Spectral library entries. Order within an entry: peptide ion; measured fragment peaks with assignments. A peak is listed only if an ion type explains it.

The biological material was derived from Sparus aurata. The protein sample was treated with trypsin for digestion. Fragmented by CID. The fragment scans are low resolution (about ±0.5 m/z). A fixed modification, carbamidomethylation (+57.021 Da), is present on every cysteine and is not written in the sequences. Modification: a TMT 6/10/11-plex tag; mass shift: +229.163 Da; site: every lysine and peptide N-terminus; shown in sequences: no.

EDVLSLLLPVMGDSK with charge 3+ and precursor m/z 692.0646
376.2:31.5 = y1
463.3:14.6 = y2
464.4:2.4 = y2 isotope
472.7:14.4 = y7-H2O^2
481.7:33.3 = y7^2
500.1:23.9 = b7^2
556.7:55.4 = b8^2
578.5:15.1 = y3
605.6:7.7 = b9^2
617.4:12.1 = y4-H2O
618.5:2.2 = y4-H2O isotope
635.4:28.0 = y4
636.5:5.4 = y4 isotope
654.9:32.3 = b10^2
685.9:9.2 = y11-H2O^2
720.4:100.0 = b11^2
748.9:30.5 = b12^2
766.5:7.9 = y5
849.8:69.4 = b14^2
886.7:3.2 = b6
962.5:28.5 = y7
963.6:3.6 = y7 isotope
999.7:11.4 = b7
1000.8:3.1 = b7 isotope
1112.6:50.3 = b8
1113.5:18.5 = b8 isotope
Confidence: high, 99%